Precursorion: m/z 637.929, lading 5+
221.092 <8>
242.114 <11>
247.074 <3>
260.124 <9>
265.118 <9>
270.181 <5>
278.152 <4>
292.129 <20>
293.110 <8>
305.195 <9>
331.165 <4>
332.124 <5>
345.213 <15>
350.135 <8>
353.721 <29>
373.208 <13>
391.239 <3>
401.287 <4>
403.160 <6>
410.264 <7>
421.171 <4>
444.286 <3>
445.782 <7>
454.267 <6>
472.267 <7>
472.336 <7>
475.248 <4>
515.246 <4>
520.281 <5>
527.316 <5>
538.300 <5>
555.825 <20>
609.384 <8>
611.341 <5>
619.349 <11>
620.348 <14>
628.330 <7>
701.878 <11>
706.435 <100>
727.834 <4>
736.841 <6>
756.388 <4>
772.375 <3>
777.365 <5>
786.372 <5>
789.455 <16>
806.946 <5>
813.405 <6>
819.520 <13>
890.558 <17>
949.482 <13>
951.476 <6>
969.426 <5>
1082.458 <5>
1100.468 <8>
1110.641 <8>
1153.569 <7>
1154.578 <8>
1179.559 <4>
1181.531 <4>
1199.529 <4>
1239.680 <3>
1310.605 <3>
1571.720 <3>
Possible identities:
1) TTGIVM[Oxidation]DSGDGVSHTVPIYEGYALPHAILR: 90%
Elemental formula: C141H221N37O45S | Calculated monoisotopic mass: 3184.5863 Da | Intensity explained: 65% | Bond coverage: 12 of 29 | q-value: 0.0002 | Observed mass: 3184.609 Da | Order not shown by the fragments: T1-G3, V5-V16, P17-I18, H26-A27, I28-R30
Fragment matches: {"401.287": "y3", "609.384": "y5", "305.195": "y5++", "706.435": "y6", "353.721": "y6++", "819.520": "y7", "410.264": "y7++", "890.558": "y8", "445.782": "y8++", "527.316": "y9++", "1110.641": "y10", "555.825": "y10++", "1239.680": "y11", "620.348": "y11++", "701.878": "y12++", "806.946": "y14++", "538.300": "y14+++", "260.124": "b3", "373.208": "b4", "611.341": "y11-H2O++", "242.114": "b3-H2O", "454.267": "b5-H2O", "345.213": "a4", "221.092": "internal-GY", "270.181": "internal-GIV", "292.129": "internal-GYA", "332.124": "internal-YEG-H2O", "350.135": "internal-YEG", "421.171": "internal-EGYA"}

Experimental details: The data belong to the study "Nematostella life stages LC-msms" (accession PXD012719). Organism of origin: Nematostella vectensis. Digestion: trypsin. The instrument was Q Exactive, and the fragmentation method was HCD.